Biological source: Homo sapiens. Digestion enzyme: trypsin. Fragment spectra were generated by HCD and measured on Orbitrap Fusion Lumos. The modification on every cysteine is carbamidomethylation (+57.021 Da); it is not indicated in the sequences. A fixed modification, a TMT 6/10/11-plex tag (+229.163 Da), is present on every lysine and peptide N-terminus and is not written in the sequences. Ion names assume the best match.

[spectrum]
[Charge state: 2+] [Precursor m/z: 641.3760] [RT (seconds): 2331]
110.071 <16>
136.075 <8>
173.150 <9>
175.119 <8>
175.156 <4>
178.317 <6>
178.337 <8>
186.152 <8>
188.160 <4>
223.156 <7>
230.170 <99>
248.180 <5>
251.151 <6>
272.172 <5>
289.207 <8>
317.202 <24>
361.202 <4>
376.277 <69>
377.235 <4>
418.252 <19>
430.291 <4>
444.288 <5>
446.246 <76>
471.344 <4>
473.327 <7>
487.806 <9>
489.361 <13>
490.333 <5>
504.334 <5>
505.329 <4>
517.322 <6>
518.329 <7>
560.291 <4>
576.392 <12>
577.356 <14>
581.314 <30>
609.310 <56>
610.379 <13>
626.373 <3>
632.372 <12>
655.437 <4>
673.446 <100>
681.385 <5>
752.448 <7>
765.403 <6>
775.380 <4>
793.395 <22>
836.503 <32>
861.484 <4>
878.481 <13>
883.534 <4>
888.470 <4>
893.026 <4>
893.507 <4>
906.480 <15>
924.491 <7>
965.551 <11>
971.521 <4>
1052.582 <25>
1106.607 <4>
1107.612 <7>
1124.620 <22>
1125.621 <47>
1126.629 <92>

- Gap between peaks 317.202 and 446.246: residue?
  Between the peaks lies a gap of 129.044, matching glutamate (E), for which the residue mass is 129.043.

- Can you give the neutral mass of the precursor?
  The m/z less the proton mass (1.00728), all multiplied by 2, is 1280.737 Da.

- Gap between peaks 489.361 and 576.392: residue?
  Peak-to-peak difference 87.031; matches serine (S), residue mass 87.032.

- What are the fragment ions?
  y1 (376.277), y2 (489.361), y3 (576.392), y4 (673.446), y5 (836.503), y6 (965.551), b1 (317.202), b2 (446.246), b3 (609.310), b5 (793.395), b6 (906.480), y4-H2O (655.437), b5-H2O (775.380), b6-H2O (888.470), a1 (289.207), a2 (418.252), a3 (581.314), a5 (765.403), a6 (878.481), parent-H2O^2 (632.372), immonium Y (136.075), tag ion (230.170)

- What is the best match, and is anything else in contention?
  {"SEYPSIK": "almost certain"}

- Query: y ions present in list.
  y1, y2, y3, y4, y5 and y6.